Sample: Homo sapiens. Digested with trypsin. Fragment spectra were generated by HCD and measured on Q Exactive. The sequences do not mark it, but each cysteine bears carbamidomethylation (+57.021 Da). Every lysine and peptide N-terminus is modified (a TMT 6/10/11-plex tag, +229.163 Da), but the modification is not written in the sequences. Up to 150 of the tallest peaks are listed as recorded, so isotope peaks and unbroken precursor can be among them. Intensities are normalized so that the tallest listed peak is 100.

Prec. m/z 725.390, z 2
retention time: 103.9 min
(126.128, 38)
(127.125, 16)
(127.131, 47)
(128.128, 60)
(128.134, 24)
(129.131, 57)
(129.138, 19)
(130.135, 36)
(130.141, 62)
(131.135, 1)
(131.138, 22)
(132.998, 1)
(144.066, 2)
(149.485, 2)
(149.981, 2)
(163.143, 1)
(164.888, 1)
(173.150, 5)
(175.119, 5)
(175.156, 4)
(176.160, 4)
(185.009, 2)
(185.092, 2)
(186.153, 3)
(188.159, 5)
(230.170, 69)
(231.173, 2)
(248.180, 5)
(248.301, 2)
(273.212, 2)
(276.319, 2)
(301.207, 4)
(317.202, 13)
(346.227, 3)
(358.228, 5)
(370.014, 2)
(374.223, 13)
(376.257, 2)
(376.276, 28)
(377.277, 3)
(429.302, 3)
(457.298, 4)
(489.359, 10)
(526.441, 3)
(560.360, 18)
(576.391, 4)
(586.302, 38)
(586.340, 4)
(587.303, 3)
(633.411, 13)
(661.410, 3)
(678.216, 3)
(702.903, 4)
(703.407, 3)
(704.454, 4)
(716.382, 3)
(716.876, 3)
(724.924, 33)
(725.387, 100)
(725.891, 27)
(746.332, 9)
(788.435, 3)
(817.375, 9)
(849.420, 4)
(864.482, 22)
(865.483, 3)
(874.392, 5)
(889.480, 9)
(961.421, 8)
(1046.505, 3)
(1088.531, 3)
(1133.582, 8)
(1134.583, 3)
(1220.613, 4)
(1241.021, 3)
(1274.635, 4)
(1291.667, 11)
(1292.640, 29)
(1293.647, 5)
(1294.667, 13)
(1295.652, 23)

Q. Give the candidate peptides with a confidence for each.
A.
  SGPDCAGSLK | very strong, 99%

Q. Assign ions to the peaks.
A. 126.128 [tag reporter] | 127.125 [tag reporter] | 127.131 [tag reporter] | 128.128 [tag reporter] | 128.134 [tag reporter] | 129.131 [tag reporter] | 129.138 [tag reporter] | 130.135 [tag reporter] | 130.141 [tag reporter] | 131.135 [tag reporter] | 131.138 [tag reporter] | 230.170 [whole tag] | 231.173 [whole tag isotope] | 317.202 [b1] | 346.227 [a2] | 374.223 [b2] | 376.276 [y1] | 377.277 [y1 isotope] | 489.359 [y2] | 576.391 [y3] | 586.302 [b4] | 587.303 [b4 isotope] | 633.411 [y4] | 704.454 [y5] | 716.382 [prec-H2O^2+] | 716.876 [prec-NH3^2+] | 725.387 [prec^2+] | 725.891 [prec^2+ isotope] | 746.332 [b5] | 817.375 [b6] | 864.482 [y6] | 865.483 [y6 isotope] | 874.392 [b7] | 961.421 [b8] | 1133.582 [y9] | 1134.583 [y9 isotope]

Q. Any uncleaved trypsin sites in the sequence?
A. Zero.

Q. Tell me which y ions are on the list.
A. y1, y2, y3, y4, y5, y6 and y9.

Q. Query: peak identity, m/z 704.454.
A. That's y5 at m/z 704.454, in other words the last 5 residues (AGSLK), charge 1+.